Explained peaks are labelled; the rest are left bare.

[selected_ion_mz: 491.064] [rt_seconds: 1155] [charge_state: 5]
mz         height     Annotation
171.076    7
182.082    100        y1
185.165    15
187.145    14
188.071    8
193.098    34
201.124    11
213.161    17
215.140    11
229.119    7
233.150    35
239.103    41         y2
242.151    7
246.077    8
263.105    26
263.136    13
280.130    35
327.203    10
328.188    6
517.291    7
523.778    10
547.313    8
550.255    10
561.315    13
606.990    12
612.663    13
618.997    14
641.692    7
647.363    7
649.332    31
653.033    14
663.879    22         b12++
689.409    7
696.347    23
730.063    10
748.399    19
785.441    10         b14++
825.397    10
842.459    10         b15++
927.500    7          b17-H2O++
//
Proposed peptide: TDLGRAKRVTIDKDNSTIVEGY (prob. 60%)
Neutral mass: 2450.284 Da

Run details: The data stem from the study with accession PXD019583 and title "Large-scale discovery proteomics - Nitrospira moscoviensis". Species: Nitrospira moscoviensis. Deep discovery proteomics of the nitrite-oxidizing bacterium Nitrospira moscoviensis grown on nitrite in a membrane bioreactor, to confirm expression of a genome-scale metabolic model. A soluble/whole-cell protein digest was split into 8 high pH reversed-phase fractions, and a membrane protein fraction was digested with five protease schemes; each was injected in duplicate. The sample: strain: M-1; genome: NZ_CP011801.1; material: cells; medium: NOB mineral salts medium with nitrite; setting: membrane bioreactor, steady state; extract: membrane protein fraction (DDM solubilised). Enzyme used for proteolysis: chymotrypsin. Source instrument: Q Exactive.